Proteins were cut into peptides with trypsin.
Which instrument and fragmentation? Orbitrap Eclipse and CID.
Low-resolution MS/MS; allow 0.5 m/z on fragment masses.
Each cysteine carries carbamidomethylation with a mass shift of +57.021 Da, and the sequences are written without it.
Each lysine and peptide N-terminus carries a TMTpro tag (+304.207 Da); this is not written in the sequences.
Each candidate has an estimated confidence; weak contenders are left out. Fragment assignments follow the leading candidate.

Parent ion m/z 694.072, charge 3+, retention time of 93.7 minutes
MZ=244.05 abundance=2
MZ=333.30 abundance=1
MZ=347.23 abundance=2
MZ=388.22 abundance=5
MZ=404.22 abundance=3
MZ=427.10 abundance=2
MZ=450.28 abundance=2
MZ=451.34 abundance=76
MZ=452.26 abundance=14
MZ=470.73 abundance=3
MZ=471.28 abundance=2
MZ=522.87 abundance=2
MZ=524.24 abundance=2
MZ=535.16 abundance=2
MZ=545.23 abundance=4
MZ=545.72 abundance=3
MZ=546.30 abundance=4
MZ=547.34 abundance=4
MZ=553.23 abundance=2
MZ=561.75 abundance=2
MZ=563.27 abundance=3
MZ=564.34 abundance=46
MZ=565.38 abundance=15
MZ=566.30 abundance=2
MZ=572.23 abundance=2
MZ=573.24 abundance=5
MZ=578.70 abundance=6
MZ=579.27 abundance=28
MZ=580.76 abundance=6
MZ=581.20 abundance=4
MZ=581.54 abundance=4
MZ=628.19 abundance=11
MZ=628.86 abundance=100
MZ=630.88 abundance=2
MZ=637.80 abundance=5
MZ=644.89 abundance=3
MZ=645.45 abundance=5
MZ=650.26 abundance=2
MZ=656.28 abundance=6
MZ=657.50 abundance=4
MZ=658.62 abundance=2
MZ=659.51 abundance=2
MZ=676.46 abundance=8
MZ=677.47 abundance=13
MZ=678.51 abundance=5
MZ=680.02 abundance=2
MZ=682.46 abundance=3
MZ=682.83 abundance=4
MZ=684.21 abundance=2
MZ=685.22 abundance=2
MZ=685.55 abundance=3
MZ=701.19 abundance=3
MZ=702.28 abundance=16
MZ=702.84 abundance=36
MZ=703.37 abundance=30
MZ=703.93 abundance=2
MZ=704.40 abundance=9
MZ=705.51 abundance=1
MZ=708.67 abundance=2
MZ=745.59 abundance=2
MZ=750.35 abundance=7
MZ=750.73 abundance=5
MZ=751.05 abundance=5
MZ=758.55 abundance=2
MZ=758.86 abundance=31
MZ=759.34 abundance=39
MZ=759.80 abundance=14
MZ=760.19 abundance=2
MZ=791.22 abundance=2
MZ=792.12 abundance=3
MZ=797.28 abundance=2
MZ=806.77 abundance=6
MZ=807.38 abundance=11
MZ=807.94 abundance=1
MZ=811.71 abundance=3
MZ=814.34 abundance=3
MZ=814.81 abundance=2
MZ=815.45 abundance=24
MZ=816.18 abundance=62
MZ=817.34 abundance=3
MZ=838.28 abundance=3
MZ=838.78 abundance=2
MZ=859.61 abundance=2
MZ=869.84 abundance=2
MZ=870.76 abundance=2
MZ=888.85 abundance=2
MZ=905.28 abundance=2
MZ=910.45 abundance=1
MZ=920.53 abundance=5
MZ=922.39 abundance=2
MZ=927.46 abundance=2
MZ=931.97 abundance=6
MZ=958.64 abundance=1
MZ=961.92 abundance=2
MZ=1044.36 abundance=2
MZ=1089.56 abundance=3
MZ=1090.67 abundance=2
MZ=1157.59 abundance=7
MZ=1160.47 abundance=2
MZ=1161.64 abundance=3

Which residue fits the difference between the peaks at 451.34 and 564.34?
Taking the difference yields 113.00, in agreement with leucine or isoleucine (L/I), residue mass 113.08.

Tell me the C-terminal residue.
It is lysine (K).

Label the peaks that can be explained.
y1 +K 451.34
y2 +L 564.34
y3 +L 677.47
y5 +NE 920.53
b1 +V 404.22
b4 +EGL 703.37
b8 1089.56
b9^2 +A 580.76
b10^2 +N 637.80
b11^2 +E 702.84
b12^2 +L 759.34
b13^2 +L 815.45
b10-H2O^2 628.86
y1 iso1 452.26
y2 iso1 565.38
y3 iso1 678.51
b8 iso1 1090.67

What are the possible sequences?
VEGLPSAMANELLK
Conf.: 99%